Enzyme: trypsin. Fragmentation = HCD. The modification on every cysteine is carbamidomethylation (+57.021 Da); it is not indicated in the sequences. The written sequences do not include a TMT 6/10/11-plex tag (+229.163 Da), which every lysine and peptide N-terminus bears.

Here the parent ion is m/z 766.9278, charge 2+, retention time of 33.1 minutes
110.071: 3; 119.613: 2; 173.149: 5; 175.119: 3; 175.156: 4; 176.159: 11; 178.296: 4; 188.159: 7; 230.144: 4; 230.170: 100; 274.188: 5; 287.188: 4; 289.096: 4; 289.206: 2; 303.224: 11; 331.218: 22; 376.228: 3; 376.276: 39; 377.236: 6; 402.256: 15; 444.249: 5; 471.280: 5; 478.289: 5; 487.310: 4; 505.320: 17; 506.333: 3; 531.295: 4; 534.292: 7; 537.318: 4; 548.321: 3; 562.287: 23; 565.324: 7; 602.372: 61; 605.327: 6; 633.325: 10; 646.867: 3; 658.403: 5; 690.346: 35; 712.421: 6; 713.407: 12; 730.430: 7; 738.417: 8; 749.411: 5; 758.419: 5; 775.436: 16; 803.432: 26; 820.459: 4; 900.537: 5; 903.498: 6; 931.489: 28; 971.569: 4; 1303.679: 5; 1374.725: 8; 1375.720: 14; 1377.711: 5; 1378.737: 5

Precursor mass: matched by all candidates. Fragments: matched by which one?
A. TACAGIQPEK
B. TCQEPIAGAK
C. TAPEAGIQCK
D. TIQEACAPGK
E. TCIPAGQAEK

The answer is A. How many b and y ions match? 13 for A, 2 for B, 3 for C, 2 for D and 3 for E.

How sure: 99%
Ions assigned: y1 at 376.276, y2 at 505.320, y3 at 602.372, y4 at 730.430, y6 at 900.537, y7 at 971.569, b1 at 331.218, b2 at 402.256, b3 at 562.287, b4 at 633.325, b5 at 690.346, b6 at 803.432, b7 at 931.489, y2-H2O at 487.310, y4-H2O at 712.421, y4-NH3 at 713.407, a1 at 303.224, a3 at 534.292, a4 at 605.327, a6 at 775.436, a7 at 903.498, precursor-NH3++ at 758.419, int CAG at 289.096, intact tag at 230.170